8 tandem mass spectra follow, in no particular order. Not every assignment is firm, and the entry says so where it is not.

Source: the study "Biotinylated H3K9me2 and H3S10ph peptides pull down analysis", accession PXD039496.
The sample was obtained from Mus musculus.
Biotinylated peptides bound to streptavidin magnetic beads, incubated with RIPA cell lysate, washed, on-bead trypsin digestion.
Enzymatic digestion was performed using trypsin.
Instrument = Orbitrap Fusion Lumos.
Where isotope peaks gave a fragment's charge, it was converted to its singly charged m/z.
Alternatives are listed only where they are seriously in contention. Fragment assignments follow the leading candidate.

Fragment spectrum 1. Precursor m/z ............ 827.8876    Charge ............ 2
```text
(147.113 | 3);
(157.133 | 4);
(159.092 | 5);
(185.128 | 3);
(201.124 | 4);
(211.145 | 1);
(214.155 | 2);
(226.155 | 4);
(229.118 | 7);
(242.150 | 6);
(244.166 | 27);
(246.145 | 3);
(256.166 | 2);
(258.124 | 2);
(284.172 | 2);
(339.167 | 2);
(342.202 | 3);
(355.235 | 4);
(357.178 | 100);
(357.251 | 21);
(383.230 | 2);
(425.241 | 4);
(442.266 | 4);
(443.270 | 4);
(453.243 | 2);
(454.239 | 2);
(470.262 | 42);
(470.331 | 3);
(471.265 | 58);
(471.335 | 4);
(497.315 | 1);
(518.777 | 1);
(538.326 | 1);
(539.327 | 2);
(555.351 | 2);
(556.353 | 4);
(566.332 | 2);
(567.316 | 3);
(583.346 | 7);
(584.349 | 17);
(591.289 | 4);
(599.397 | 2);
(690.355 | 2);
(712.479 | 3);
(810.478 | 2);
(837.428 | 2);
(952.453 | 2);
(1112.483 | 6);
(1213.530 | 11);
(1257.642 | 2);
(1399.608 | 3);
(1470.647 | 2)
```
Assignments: y1 +K (147.113); y2 +H (284.172); y5 +GSY (591.289); y6 +V (690.355); y7 +F (837.428); y8 +D (952.453); y9 +C[+57.0215] (1112.483); y10 +T (1213.530); y11 +W (1399.608); y12 +A (1470.647); b2 +AI (185.128); b3 +A (256.166); a2 (157.133); imm(W) (159.092)
Sequence: AIAWTC[+57.0215]DFVGSYHK
Confidence in the match: probable, 90%
Formula: C76H107N19O21S
Calculated mass: 1653.7610 Da
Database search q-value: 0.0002
Taxon: Mus musculus
Neutral mass: 1653.761 Da

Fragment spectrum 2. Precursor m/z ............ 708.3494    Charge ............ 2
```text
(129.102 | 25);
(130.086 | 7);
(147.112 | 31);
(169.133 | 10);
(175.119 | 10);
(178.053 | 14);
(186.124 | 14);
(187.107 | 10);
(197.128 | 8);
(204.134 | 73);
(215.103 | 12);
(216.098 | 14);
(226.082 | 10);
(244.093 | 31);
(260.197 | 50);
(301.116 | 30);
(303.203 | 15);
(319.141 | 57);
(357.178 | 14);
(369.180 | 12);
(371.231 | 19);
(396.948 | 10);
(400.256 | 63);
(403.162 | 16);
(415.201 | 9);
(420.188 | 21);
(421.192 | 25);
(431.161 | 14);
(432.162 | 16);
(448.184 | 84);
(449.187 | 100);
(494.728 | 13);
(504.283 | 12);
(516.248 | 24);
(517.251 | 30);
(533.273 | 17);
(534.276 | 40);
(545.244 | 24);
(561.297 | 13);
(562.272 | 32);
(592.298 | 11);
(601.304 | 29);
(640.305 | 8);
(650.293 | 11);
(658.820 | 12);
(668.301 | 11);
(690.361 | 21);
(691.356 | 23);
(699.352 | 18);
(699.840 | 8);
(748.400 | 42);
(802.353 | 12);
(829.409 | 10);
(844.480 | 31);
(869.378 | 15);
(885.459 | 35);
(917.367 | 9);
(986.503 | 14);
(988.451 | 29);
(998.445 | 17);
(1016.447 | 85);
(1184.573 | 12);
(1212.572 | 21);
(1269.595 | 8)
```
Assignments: y1 +K (147.112); y2 +G (204.134); y3 +V (303.203); y4 +P (400.256); y8 (748.400); y9 +H (885.459); y10 +T (986.503); y12^2+ +TN (601.304); y13^2+ +D (658.820); b2 +VD (215.103); b6 (668.301); b9 +GSG (869.378); b10 +F (1016.447); b12 +PV (1212.572); b13 +G (1269.595); y1-H2O (129.102); y1-NH3 (130.086); y2-H2O (186.124); y12-NH3 (1184.573); y12-H2O^2+ (592.298); b6-H2O (650.293); b10-H2O (998.445); a2 (187.107); a6 (640.305); a10 (988.451); parent-H2O^2+ (699.352); parent-NH3^2+ (699.840)
Sequence: VDTNTHGSGFPVGK
Confidence in the match: confident, 99%
Formula: C61H94N18O21
Calculated mass: 1414.6841 Da
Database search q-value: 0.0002
Taxon: Mus musculus
Neutral mass: 1414.684 Da

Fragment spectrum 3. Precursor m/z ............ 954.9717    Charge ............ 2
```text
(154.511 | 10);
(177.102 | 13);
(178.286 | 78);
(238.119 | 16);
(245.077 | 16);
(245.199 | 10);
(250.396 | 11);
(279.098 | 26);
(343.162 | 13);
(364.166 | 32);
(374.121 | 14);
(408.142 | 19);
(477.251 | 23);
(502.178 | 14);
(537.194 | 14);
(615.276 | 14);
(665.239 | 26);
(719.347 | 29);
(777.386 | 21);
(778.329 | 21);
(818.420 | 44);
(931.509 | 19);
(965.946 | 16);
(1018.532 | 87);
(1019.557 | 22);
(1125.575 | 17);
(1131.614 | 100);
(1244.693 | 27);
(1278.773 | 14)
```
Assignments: y3 +C[+57.0215]GK (364.166); y4 +I (477.251); y6 +NQ (719.347); y7 +V (818.420); y8 +L (931.509); y9 +S (1018.532); y10 +I (1131.614); y11 +I (1244.693); b2 +YD (279.098); b3 +E (408.142); b5 +EQ (665.239); b6 +I (778.329); internal DE (245.077); internal DEE (374.121); internal DEEQ (502.178)
Sequence: YDEEQIISLVNQIC[+57.0215]GK
Confidence in the match: confident, 99%
Formula: C82H133N21O29S
Calculated mass: 1907.9299 Da
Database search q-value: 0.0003
Taxon: Mus musculus
Neutral mass: 1907.929 Da

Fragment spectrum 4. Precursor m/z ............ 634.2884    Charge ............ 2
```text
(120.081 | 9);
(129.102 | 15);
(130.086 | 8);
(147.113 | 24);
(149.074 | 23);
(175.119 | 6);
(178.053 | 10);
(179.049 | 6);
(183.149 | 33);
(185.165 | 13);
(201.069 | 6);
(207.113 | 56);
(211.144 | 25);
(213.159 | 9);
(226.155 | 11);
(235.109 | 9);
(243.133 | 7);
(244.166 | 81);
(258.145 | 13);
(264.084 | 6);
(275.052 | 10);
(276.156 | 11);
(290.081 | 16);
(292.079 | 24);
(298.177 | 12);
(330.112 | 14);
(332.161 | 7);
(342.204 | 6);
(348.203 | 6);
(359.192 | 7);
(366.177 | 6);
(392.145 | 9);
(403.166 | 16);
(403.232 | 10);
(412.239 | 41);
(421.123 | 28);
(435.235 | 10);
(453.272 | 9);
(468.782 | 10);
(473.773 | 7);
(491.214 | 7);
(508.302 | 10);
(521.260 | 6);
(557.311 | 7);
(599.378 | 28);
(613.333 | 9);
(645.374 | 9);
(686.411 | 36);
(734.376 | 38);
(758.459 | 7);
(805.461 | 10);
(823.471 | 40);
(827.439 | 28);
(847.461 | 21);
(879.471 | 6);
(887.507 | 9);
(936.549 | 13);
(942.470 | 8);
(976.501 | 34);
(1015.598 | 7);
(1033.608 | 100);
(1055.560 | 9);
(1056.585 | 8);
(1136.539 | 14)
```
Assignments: y1 +K (147.113); y2 +P (244.166); y3 +D (359.192); y6 +VFE (734.376); y7 +I (847.461); y8 +E (976.501); y9 +C[+57.0215] (1136.539); b2 +MC[+57.0215] (292.079); b3 +E (421.123); y1-H2O (129.102); y1-NH3 (130.086); y2-H2O (226.155); a2 (264.084); internal EIV (342.204); internal FED (392.145); internal C[+57.0215]EI (403.166); internal VFED (491.214); imm(F) (120.081)
Sequence: MC[+57.0215]EIVFEDPK
Confidence in the match: confident, 99%
Formula: C55H86N12O18S2
Calculated mass: 1266.5624 Da
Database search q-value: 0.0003
Taxon: Mus musculus
Neutral mass: 1266.562 Da

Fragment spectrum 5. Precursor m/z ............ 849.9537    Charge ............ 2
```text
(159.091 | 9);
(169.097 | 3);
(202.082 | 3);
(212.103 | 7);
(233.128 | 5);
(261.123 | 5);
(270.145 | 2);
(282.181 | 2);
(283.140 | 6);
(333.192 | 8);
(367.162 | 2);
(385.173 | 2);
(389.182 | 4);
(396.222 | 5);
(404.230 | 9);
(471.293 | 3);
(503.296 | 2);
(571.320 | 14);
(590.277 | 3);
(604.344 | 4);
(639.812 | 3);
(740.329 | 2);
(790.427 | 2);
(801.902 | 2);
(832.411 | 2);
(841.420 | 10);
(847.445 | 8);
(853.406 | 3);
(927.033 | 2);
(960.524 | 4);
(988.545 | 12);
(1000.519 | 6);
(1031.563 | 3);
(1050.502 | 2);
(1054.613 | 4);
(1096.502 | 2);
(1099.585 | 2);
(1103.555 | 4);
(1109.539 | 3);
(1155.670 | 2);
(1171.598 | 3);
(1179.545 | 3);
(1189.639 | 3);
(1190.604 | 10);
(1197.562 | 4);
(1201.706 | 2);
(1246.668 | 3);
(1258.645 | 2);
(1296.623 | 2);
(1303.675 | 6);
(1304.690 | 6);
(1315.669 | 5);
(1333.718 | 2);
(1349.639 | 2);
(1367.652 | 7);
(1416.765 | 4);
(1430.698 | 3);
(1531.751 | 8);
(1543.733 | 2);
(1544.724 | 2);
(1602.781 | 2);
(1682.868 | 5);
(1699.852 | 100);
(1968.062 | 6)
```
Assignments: y4 (471.293); y9 (988.545); y11 +SD (1190.604); y12 +L (1303.675); y13 +I (1416.765); b2 +NP (212.103); b3 +A (283.140); b4 +I (396.222)
Sequence: NPAILSDPSVFSPLNK
Confidence in the match: probable, 90%
Formula: C77H123N19O24
Calculated mass: 1697.8988 Da
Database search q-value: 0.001
Taxon: Mus musculus
Neutral mass: 1697.893 Da

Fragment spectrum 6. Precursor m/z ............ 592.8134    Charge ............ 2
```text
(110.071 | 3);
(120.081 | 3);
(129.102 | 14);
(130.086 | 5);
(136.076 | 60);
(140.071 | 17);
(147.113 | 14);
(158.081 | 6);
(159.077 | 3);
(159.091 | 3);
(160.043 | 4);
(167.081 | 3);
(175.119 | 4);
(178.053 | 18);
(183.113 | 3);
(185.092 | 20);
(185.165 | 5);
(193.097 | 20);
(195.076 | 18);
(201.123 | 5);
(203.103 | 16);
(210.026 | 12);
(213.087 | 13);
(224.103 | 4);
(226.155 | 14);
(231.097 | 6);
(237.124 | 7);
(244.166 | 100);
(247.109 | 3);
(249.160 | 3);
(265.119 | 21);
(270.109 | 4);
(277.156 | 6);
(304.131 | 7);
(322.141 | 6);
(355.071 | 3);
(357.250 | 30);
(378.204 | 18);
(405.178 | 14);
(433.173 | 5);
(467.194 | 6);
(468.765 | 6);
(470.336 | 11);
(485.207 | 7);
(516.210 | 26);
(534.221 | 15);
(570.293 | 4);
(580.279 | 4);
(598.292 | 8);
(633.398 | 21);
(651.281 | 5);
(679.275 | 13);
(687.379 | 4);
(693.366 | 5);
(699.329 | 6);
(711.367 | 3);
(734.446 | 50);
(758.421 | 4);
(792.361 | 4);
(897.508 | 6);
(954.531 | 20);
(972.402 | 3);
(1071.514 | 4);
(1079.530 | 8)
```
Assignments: y1 +K (147.113); y2 +P (244.166); y3 +L (357.250); y4 +I (470.336); y5 +Y (633.398); y6 +T (734.446); y7 +Y (897.508); y8 +G (954.531); b2 +ET (231.097); y1-H2O (129.102); y1-NH3 (130.086); y2-H2O (226.155); y8-H2O^2+ (468.765); b2-H2O (213.087); b3-H2O (270.109); b4-H2O (433.173); b5-H2O (534.221); a2 (203.103); internal TG (159.077); internal YT-CO (237.124); internal YT-H2O (247.109); internal YI-CO (249.160); internal YT (265.119); internal YI (277.156); internal TGY-H2O (304.131); internal TGY (322.141); internal TYI (378.204); internal GYTY (485.207); imm(Y) (136.076)
Sequence: ETGYTYILPK
Confidence in the match: confident, 99%
Formula: C56H85N11O17
Calculated mass: 1183.6125 Da
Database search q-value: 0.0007
Taxon: Mus musculus
Neutral mass: 1183.612 Da

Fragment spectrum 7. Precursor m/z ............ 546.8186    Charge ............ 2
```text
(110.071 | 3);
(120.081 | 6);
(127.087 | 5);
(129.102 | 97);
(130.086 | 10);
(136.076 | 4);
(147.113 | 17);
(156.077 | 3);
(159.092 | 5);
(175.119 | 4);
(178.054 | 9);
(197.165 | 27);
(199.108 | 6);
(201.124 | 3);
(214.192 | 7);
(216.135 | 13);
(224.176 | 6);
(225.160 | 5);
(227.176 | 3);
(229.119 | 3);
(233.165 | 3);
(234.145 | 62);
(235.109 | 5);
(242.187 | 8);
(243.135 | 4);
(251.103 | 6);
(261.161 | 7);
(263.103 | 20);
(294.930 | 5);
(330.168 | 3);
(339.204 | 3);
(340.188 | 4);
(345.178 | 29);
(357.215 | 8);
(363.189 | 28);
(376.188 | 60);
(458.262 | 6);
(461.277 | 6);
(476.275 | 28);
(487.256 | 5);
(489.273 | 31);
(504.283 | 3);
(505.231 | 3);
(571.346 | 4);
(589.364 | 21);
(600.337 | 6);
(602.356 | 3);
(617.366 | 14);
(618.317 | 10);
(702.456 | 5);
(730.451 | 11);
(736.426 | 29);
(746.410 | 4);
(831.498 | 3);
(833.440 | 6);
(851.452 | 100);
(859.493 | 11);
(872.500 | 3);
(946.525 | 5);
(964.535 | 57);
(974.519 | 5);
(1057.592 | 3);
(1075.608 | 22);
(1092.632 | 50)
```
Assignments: y1 +K (147.113); y7 (851.452); y8 +L (964.535); b2 +KL (242.187); b5 +ITD (571.346); b8 +EFV (946.525); y1-H2O (129.102); y1-NH3 (130.086); y4-H2O (504.283); y7-H2O (833.440); b2-H2O (224.176); b2-NH3 (225.160); a2 (214.192); parent (1092.632); internal ITD (330.168); internal EFV (376.188); imm(F) (120.081)
Sequence: KLITDEFVK
Confidence in the match: likely, 65%
Close rivals: anything else (unlikely, 35%)
Neutral mass: 1091.623 Da

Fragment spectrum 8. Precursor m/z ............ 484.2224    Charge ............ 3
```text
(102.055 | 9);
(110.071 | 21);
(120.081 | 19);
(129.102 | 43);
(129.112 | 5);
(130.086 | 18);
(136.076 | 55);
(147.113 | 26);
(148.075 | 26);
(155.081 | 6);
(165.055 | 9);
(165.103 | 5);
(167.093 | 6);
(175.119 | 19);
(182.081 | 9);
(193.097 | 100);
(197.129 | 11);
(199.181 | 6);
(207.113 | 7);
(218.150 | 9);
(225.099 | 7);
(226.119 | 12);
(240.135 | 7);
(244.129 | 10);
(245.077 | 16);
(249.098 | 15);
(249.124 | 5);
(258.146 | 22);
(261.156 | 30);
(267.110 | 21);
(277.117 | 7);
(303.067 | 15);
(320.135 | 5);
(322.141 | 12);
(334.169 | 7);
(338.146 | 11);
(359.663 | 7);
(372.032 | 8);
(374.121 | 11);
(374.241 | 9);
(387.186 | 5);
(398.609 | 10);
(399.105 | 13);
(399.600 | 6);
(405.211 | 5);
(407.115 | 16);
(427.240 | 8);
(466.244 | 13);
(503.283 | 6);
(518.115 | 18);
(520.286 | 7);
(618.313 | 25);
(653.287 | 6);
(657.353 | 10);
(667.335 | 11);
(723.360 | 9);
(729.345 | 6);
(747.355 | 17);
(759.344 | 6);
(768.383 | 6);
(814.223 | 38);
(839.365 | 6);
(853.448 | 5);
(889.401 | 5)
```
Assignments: nothing assigned
Sequence: no confident match
Neutral mass: 1449.645 Da